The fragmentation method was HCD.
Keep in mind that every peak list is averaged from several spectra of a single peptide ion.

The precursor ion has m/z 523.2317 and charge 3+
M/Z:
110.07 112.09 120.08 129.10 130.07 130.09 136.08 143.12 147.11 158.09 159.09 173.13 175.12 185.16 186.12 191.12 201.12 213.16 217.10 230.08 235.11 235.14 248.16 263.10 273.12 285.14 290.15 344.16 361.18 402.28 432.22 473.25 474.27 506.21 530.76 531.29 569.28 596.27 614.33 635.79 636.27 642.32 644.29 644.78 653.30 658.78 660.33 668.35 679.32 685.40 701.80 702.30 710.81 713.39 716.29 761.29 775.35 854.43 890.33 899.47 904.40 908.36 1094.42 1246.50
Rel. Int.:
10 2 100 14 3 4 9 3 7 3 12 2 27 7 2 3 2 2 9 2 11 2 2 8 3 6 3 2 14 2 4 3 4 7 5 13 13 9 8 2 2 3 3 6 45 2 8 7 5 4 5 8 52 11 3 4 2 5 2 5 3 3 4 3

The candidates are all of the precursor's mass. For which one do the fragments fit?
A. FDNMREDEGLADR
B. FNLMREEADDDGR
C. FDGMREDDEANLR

Option A.

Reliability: 99%
Peak annotations: 112.09 immonium R-NH3 | 120.08 immonium F | 158.09 y1-NH3 | 175.12 y1 | 230.08 int. DN | 235.11 a2 | 263.10 b2 | 273.12 y2-NH3 | 290.15 y2 | 344.16 y3-NH3 | 361.18 y3 | 474.27 y4 | 530.76 y9^2+ | 531.29 y5 | 596.27 y10^2+ | 642.32 y6-H2O | 644.29 y11-H2O^2+ | 644.78 y11-NH3^2+ | 653.30 y11^2+ | 660.33 y6 | 701.80 y12-H2O^2+ | 702.30 y12-NH3^2+ | 710.81 y12^2+ | 775.35 y7 | 904.40 y8 | 908.36 b7 | 1094.42 b9